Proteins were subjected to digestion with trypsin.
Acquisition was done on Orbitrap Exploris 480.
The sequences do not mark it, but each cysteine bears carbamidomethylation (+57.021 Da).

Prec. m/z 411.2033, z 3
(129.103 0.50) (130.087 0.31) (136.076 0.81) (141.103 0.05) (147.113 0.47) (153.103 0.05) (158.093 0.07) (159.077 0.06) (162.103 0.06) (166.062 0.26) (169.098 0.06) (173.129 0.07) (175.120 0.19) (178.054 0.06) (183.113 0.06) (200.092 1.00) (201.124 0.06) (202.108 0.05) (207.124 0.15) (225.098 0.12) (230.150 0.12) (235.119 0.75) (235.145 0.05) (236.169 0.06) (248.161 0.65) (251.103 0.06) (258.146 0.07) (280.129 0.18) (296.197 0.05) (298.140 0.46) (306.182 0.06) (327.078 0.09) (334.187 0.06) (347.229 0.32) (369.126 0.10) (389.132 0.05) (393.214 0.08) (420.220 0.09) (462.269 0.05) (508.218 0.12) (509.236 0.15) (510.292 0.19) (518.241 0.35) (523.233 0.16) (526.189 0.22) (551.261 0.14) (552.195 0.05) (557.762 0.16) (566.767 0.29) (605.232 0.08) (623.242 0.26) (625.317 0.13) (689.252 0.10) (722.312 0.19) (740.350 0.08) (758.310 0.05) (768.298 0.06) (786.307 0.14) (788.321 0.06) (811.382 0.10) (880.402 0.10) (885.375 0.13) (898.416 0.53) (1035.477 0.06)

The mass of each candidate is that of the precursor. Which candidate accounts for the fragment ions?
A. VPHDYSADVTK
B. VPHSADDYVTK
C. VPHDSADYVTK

The answer is B.

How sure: 99%
Fragment matches:
mz,ion
136.076,imm(Y)
235.119,internal PH
248.161,y2
898.416,y8
129.103,y1-H2O
147.113,y1
518.241,y9^2+
347.229,y3
130.087,y1-NH3
566.767,y10^2+
623.242,internal PHSADD
510.292,y4
722.312,b7
557.762,y10-H2O^2+
207.124,internal PH-CO
509.236,y9-H2O^2+
885.375,b8
625.317,y5
508.218,internal PHSAD
230.150,y2-H2O
225.098,internal HS
880.402,y8-H2O
811.382,y7
740.350,y6
173.129,internal VT-CO
159.077,internal SA
1035.477,y9
201.124,internal VT
183.113,internal VT-H2O
334.187,b3
389.132,internal SADD
202.108,b4-H2O^2+